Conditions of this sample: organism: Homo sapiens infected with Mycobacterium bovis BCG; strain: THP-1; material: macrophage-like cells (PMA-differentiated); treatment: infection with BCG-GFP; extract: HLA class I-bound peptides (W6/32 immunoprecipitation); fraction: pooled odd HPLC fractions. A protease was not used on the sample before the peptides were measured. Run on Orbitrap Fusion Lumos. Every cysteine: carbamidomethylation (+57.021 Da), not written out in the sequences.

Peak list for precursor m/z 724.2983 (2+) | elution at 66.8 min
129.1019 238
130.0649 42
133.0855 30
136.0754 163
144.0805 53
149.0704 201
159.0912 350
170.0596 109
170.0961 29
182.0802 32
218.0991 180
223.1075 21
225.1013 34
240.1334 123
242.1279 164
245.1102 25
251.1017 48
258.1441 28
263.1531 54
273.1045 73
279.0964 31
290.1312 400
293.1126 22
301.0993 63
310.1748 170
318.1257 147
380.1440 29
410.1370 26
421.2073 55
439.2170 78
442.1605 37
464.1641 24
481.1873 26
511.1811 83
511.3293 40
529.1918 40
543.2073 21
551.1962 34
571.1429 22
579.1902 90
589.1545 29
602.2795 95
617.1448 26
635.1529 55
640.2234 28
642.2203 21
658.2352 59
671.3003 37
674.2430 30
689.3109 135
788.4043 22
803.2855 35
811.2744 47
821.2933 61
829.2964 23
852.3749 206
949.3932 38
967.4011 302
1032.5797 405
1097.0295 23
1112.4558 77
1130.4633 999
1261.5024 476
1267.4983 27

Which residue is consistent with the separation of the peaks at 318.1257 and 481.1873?
Subtraction gives 163.0616, which matches the residue mass of tyrosine (Y) (163.0633).

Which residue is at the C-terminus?
Tyrosine, i.e. Y.

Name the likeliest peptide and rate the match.
* WMYDYSYEKY, 99%

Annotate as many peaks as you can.
1130.46: y8 | 1261.50: y9 | 290.13: a2 | 159.09: imm. W | 967.40: y7 | 852.37: y6 | 310.17: y2 | 136.08: imm. Y | 318.13: b2 | 689.31: y5 | 240.13: internal EK-H2O | 602.28: y4 | 439.22: y3 | 1112.46: y8-H2O | 421.21: y3-H2O | 251.10: internal YS | 529.19: internal YDYS | 949.39: y7-H2O | 671.30: y5-H2O | 442.16: internal YDY | 182.08: y1 | 279.10: internal YD | 380.14: internal SYE | 258.14: internal EK | 410.14: internal MYD | 481.19: b3 | 293.11: internal YE | 543.21: internal YSYE | 223.11: internal YS-CO